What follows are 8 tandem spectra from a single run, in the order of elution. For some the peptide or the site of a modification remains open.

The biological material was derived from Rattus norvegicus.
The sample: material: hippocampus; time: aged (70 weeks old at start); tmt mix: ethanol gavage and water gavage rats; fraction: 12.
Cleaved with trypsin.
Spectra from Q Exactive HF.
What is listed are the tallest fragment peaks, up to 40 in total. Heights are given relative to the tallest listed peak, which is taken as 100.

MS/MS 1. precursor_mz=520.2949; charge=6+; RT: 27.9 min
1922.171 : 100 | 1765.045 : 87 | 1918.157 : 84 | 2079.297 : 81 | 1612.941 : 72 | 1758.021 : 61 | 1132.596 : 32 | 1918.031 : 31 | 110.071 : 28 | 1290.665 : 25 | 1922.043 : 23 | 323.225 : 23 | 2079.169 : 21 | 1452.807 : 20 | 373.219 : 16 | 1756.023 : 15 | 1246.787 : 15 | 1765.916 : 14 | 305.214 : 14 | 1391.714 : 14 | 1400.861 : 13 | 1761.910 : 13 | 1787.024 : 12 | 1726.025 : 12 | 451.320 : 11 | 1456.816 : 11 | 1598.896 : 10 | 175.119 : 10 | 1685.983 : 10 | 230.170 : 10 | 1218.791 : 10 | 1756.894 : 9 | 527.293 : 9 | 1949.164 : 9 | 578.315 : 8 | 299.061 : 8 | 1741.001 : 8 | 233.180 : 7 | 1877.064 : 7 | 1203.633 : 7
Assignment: (tmtpro)-RAPGQK(tmtpro)PGPDLTSAPGR(me)GSHGPPTR
Conf.: less likely
Ion assignments: b10 at 1612.941 | y11 at 1132.596 | immonium H at 110.071 | y13 at 1290.665 | y3 at 373.219 | b6 at 1246.787 | cleaved tag at 305.214 | y14 at 1391.714 | b8 at 1400.861 | b11 at 1726.025 | y1 at 175.119 | a6 at 1218.791 | y5 at 527.293 | y12 at 1203.633

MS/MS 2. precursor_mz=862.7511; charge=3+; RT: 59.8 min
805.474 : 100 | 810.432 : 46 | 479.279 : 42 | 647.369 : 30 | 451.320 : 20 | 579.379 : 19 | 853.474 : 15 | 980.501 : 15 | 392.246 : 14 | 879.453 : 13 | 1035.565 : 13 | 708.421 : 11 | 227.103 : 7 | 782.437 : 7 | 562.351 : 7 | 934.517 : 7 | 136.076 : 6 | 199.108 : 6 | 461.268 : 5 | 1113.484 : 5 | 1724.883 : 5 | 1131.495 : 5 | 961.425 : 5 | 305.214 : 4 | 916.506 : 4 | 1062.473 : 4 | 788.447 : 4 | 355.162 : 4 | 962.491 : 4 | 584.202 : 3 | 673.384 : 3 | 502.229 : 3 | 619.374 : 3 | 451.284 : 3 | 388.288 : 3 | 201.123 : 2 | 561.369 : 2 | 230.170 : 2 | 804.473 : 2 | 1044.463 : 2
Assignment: (tmtpro)-SSPAYC(triox)TSSSDITEPEQK(tmtpro)
Conf.: highly likely
From protein: Ras/Rap GTPase-activating protein SynGAP (Syngap1, Q9QUH6); Taxon: Rattus norvegicus; Order taken from the database: P3-A4, S8-I12
Ion assignments: y4 at 805.474 | b5 at 810.432 | b2 at 479.279 | b4 at 647.369 | y1 at 451.320 | y2 at 579.379 | b1 at 392.246 | y6 at 1035.565 | y3 at 708.421 | internal EP at 227.103 | a5 at 782.437 | y2-NH3 at 562.351 | y5 at 934.517 | immonium Y at 136.076 | internal EP-CO at 199.108 | b2-H2O at 461.268 | b8-H2O at 1131.495 | b6 at 961.425 | cleaved tag at 305.214 | y5-H2O at 916.506 | b7 at 1062.473 | y4-NH3 at 788.447 | internal PEQ at 355.162 | internal PAYC(triox)T at 584.202 | a4 at 619.374 | a2 at 451.284 | y2-H2O at 561.369 | b7-H2O at 1044.463

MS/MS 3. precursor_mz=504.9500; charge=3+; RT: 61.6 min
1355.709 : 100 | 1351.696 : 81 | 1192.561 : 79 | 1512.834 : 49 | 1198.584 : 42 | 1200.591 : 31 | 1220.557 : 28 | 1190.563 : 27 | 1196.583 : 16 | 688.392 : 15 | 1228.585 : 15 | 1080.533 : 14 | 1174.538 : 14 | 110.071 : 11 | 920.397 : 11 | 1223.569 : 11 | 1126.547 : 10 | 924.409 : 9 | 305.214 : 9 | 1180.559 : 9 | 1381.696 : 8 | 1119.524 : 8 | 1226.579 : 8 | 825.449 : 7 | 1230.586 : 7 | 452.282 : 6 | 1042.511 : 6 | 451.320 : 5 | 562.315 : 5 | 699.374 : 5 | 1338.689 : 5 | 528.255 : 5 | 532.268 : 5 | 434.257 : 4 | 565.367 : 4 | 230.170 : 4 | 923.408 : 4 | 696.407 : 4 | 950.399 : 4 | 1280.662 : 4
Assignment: none found

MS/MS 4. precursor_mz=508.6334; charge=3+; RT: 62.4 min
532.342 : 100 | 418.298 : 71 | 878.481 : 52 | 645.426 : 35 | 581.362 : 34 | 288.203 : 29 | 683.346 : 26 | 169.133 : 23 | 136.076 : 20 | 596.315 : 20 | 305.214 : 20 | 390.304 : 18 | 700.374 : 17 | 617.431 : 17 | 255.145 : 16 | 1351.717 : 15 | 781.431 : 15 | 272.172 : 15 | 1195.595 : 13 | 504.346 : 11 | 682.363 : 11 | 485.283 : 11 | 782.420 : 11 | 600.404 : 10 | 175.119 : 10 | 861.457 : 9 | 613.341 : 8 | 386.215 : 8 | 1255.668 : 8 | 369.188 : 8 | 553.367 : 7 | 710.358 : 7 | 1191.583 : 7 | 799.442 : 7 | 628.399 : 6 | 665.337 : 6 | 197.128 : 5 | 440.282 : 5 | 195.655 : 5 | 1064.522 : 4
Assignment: unknown

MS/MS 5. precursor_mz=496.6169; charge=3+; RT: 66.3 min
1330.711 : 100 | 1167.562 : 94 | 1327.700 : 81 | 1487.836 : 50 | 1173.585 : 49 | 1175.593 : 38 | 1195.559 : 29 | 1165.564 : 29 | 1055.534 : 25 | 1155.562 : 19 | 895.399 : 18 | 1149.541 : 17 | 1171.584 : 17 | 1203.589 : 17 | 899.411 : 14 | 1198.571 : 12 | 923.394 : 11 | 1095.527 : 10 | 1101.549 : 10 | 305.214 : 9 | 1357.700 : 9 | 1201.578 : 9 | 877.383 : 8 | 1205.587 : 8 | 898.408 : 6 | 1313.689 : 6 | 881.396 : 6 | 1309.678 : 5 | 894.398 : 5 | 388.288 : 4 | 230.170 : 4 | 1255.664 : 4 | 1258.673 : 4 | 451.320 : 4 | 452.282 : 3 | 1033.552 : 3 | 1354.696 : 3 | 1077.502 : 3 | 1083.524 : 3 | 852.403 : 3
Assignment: unassigned

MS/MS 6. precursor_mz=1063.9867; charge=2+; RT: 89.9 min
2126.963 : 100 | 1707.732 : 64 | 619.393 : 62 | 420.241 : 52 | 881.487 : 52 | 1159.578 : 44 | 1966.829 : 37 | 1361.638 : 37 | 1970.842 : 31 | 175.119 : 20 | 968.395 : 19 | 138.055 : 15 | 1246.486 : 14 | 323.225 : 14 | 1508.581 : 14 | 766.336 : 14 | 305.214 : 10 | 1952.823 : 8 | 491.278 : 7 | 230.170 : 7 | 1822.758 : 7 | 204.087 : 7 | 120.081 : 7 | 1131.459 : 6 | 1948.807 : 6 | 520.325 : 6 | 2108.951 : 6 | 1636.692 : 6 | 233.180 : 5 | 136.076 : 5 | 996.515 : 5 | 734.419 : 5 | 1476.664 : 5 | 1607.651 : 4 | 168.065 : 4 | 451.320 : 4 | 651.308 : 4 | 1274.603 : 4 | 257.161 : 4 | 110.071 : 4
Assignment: (tmtpro)-N(deam)AC(cam)DSDYDFDVFVVR
Conf.: almost certain
From protein: NADH dehydrogenase [ubiquinone] flavoprotein 1, mitochondrial (Ndufv1, A0A8I6ALF5); Taxon: Rattus norvegicus; Order taken from the database: F12-V14
Ion assignments: precursor at 2126.963 | y14 at 1707.732 | y5 at 619.393 | b1 at 420.241 | y7 at 881.487 | y9 at 1159.578 | y11 at 1361.638 | y1 at 175.119 | b6 at 968.395 | b8 at 1246.486 | b10 at 1508.581 | b4 at 766.336 | cleaved tag at 305.214 | b2 at 491.278 | immonium F at 120.081 | b7 at 1131.459 | y4 at 520.325 | y13 at 1636.692 | immonium Y at 136.076 | y8 at 996.515 | y6 at 734.419 | y12 at 1476.664 | b11 at 1607.651 | b3 at 651.308 | y10 at 1274.603 | y2-NH3 at 257.161

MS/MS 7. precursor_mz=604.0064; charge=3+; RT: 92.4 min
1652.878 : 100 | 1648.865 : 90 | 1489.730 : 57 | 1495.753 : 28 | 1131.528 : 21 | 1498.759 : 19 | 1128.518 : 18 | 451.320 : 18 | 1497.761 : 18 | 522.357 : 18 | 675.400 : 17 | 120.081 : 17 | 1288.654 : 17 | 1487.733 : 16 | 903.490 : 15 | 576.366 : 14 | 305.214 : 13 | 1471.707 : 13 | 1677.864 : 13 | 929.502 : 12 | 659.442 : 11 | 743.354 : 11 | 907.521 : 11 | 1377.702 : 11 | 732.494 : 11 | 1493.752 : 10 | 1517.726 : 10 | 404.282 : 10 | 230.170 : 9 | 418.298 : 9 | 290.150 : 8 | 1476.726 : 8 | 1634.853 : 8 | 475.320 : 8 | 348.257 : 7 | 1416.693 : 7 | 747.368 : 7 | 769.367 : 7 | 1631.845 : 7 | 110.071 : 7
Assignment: (tmtpro)-VQIFDLMDAK(tmtpro) and a sodium ion in place of a proton (+21.982 Da), position not fixed by the fragments
Conf.: about even
Ion assignments: y1 at 451.320 | y2 at 522.357 | immonium F at 120.081 | b8 at 1288.654 | cleaved tag at 305.214 | b5 at 929.502 | b1 at 404.282

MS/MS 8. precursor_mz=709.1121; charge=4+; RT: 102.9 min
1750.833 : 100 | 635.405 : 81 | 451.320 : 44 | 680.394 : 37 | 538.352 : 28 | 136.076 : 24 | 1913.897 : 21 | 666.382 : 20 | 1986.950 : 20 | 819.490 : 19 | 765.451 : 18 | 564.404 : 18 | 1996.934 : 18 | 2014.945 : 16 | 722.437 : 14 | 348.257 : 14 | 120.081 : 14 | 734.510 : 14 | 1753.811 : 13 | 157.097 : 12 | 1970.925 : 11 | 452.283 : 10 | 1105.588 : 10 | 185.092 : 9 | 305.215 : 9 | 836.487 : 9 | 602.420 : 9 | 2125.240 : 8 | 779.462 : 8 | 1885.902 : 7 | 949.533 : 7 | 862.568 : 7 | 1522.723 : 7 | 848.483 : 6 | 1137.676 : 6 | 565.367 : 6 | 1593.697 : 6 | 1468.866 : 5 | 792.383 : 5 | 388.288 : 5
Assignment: (tmtpro)-FIDVSTLC(cam)EMLDYTPSPSK(tmtpro) with a sodium ion in place of a proton (+21.982 Da); the site is not settled
Conf.: highly likely
From protein: Mannose-6-phosphate isomerase (Mpi, Q68FX1); Taxon: Rattus norvegicus
Ion assignments: b12 at 1750.833 | y3 at 635.405 | y1 at 451.320 | b3 at 680.394 | y2 at 538.352 | immonium Y at 136.076 | b13 at 1913.897 | a14 at 1986.950 | y5 at 819.490 | b14-H2O at 1996.934 | b14 at 2014.945 | y4 at 722.437 | immonium F at 120.081 | y12 at 1753.811 | internal PS-CO at 157.097 | b1 at 452.283 | internal PS at 185.092 | cleaved tag at 305.215 | b4 at 779.462 | a13 at 1885.902 | b6-H2O at 949.533 | b10 at 1522.723 | b5-H2O at 848.483 | b2 at 565.367